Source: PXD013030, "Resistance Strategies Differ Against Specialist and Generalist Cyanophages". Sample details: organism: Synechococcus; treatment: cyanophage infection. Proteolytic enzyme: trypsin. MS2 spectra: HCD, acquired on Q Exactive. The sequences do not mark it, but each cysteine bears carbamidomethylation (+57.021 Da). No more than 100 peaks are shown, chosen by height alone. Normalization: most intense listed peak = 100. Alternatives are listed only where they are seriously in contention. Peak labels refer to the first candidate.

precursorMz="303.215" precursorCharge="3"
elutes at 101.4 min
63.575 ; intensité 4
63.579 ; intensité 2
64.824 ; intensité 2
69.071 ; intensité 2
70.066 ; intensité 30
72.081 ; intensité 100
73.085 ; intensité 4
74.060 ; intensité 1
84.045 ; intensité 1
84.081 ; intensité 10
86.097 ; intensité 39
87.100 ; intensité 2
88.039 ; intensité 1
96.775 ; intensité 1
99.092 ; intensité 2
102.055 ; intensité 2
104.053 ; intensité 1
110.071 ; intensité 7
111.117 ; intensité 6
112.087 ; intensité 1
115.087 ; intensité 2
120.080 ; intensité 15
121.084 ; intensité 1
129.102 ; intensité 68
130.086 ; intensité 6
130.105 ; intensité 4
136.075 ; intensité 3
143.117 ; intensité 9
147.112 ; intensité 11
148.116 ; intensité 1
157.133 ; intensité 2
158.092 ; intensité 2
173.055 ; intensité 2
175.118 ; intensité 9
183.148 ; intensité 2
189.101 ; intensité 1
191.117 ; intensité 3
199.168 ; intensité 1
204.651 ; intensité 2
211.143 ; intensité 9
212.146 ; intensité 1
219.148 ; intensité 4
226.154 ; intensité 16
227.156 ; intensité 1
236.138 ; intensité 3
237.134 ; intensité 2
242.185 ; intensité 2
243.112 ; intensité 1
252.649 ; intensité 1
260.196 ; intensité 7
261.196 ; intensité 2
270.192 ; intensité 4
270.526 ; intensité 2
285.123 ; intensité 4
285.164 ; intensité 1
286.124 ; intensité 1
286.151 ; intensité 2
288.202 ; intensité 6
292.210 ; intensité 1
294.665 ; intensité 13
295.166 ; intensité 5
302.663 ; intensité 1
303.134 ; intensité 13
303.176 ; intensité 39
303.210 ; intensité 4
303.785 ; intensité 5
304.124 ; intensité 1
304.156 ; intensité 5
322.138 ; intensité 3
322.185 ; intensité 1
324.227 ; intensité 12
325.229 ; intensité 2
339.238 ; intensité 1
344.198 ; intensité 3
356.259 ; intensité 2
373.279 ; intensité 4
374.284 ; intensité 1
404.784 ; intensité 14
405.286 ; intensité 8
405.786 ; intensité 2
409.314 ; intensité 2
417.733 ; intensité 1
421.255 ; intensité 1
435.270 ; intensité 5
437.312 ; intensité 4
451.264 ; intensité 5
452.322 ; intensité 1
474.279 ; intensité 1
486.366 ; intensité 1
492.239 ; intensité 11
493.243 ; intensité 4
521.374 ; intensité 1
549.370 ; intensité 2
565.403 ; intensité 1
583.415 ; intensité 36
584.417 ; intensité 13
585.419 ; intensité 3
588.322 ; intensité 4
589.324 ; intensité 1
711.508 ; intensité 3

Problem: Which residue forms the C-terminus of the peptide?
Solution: Lysine, K.

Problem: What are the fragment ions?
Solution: [(147.11, "y1+ +K"), (74.06, "y1++"), (260.20, "y2+ +L"), (373.28, "y3+ +I"), (486.37, "y4+ +L"), (583.42, "y5+ +P"), (292.21, "y5++"), (711.51, "y6+ +K"), (356.26, "y6++"), (404.78, "y7++ +P"), (270.19, "y7+++"), (129.10, "y1-H2O+"), (130.09, "y1-NH3+"), (242.19, "y2-H2O+"), (183.15, "PL-CO internal"), (211.14, "PL internal"), (226.15, "PK internal"), (324.23, "PLI internal"), (339.24, "KPL internal"), (437.31, "PLIL internal"), (452.32, "KPLI internal"), (549.37, "PKPLI internal"), (70.07, "immonium P"), (72.08, "immonium V"), (84.08, "immonium K-NH3"), (86.10, "immonium L/I"), (73.09, "immonium V 13C"), (87.10, "immonium L/I 13C"), (130.11, "y1-H2O+ 13C"), (148.12, "y1+ 13C"), (212.15, "PL internal 13C"), (227.16, "PK internal 13C"), (270.53, "y7+++ 13C"), (325.23, "PLI internal 13C"), (374.28, "y3+ 13C"), (405.29, "y7++ 13C"), (405.79, "y7++ 13C2"), (584.42, "y5+ 13C"), (585.42, "y5+ 13C2")]

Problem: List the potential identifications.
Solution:
1. VPKPLILK | almost certain